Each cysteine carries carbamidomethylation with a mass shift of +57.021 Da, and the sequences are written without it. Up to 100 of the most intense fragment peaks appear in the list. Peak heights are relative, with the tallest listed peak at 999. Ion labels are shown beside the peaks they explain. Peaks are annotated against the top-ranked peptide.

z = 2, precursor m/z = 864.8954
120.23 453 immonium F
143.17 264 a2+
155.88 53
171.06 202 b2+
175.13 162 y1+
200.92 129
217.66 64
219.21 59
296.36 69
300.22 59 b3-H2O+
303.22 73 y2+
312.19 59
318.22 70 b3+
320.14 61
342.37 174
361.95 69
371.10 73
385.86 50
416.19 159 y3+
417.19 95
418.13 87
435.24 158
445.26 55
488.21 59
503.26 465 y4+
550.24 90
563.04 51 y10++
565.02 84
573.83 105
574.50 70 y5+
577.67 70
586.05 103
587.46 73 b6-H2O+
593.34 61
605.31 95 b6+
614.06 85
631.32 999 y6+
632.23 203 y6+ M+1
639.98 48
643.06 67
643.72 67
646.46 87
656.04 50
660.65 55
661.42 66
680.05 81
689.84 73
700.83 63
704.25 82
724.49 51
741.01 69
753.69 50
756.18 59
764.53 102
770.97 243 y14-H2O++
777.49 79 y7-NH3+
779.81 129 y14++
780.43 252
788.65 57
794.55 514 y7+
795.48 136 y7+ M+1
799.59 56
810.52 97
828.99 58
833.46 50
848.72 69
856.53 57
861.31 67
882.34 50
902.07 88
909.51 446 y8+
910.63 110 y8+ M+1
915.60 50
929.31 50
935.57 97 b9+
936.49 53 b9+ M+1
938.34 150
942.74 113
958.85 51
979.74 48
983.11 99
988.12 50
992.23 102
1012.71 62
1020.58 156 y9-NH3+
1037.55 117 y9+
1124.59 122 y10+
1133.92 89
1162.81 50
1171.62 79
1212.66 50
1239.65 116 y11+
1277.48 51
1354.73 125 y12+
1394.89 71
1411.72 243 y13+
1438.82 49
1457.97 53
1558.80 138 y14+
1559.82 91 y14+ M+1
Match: AVFGDDSQDYGASLQR, probability 99%
Intensity explained: 55%
Observed mass: 1727.776 Da
Order not shown by the fragments: A1-V2

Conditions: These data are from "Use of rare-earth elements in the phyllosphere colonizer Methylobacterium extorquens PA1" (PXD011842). Biological source: Methylorubrum extorquens PA1. Recorded for this sample: strain: PA1; material: bacterial cells; setting: in planta (Arabidopsis thaliana phyllosphere). Digestion: trypsin. Tandem mass spectra were obtained on Orbitrap Fusion by means of HCD fragmentation. The fragment scans are low resolution (about ±0.5 m/z).